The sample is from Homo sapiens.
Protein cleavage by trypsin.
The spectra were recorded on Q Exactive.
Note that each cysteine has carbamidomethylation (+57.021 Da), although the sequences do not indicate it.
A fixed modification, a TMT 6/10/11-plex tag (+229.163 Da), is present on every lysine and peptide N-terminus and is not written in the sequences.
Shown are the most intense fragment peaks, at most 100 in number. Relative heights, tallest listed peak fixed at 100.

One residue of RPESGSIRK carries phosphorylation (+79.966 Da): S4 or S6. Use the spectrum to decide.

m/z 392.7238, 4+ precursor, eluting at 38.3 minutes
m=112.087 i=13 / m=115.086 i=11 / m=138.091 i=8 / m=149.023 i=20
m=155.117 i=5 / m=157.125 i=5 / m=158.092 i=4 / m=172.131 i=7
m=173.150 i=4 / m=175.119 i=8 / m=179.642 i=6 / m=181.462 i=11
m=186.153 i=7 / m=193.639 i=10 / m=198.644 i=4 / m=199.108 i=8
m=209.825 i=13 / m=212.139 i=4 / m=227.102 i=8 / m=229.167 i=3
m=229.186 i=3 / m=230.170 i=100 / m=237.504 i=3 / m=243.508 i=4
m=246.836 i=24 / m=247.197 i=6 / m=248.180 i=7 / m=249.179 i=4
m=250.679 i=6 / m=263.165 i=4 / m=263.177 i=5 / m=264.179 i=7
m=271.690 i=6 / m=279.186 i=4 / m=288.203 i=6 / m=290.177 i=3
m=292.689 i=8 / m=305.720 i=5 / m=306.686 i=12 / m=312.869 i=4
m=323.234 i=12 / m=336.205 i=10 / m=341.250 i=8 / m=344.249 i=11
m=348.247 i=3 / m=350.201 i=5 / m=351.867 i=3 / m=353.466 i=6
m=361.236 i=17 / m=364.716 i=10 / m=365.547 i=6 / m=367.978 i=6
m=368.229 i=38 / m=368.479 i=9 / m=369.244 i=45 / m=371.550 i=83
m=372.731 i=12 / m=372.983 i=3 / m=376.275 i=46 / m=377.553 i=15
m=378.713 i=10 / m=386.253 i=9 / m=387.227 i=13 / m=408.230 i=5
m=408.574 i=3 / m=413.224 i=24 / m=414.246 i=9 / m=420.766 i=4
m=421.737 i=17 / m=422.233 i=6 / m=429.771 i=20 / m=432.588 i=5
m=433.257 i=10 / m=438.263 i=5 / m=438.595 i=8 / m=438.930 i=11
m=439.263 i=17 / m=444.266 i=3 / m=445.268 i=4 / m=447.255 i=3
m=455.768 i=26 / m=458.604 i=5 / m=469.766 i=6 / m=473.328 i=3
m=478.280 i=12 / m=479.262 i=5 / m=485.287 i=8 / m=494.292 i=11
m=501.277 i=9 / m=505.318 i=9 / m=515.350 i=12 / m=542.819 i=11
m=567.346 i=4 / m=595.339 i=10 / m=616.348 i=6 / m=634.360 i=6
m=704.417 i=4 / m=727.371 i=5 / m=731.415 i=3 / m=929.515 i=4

On the basis of b4++ at 350.201 and b5++ at 378.713, the site that fits is S6, not S4. The position is S6, as in RPESGS[Phospho]IRK.

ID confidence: high
Ions assigned: 376.275 [y1+]; 323.234 [y3++]; 193.639 [b1++]; 306.686 [b3++]; 350.201 [b4++]; 378.713 [b5++]; 515.350 [y2-NH3+]; 386.253 [y5-H3PO4++]; 429.771 [y6-H3PO4++]; 494.292 [y7-H3PO4++]; 542.819 [y8-H3PO4++]; 595.339 [b3-NH3+]; 413.224 [b6-H3PO4++]; 469.766 [b7-H3PO4++]; 368.229 [precursor-H3PO4++++]; 112.087 [immonium R-NH3]; 230.170 [whole tag]; 368.479 [precursor-H3PO4++++ 13C]